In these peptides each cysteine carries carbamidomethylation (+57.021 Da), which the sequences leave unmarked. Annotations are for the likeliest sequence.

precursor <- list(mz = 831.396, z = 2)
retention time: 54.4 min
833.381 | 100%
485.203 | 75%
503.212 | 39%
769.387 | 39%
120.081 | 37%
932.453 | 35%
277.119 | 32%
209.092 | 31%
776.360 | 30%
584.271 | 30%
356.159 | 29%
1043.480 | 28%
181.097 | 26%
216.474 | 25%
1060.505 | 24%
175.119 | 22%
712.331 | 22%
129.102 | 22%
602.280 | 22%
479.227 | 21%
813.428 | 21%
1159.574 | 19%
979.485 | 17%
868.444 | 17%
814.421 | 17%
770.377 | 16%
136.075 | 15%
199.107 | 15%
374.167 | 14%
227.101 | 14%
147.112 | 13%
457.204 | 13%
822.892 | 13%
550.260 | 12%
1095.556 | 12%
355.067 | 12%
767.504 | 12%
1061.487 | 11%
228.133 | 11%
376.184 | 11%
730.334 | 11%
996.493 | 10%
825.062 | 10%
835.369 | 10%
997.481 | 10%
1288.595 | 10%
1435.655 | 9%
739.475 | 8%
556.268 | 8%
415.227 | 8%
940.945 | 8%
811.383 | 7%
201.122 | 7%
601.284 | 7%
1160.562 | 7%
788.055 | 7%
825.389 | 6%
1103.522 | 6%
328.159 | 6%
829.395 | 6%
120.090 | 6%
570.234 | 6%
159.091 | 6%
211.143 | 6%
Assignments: y1+ +K = 147.112, y4+ +GM(+15.99)Q = 479.227, y5+ +A = 550.260, y7+ +PE = 776.360, y8+ +G = 833.381, y9+ +V = 932.453, y10+ +Q = 1060.505, y11+ +V = 1159.574, y12+ +E = 1288.595, b2+ +(+42.01)-SP = 227.101, b3+ +F = 374.167, b4+ +E = 503.212, b5+ +V = 602.280, b6+ +Q = 730.334, b7+ +V = 829.395, y1-H2O+ = 129.102, y4-CH4SO+ = 415.227, y9-CH4SO+ = 868.444, y10-NH3+ = 1043.480, b2-H2O+ = 209.092, b3-H2O+ = 356.159, b4-H2O+ = 485.203, b5-H2O+ = 584.271, b6-H2O+ = 712.331, b7-H2O+ = 811.383, a2+ = 199.107, prec-NH3++ = 822.892, VQ internal = 228.133, FE internal = 277.119, FEV internal = 376.184, immonium F = 120.081
Proposed sequence: (+42.01)-SPFEVQVGPEAGM(+15.99)QK
Reliability: fair, 80%

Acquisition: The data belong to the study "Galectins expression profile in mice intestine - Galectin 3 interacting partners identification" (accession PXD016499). The specimen is from Mus musculus. Recorded for this sample: strain: C57BL/6; material: jejunum enterocytes. The proteins had been digested by trypsin. The fragmentation method was HCD.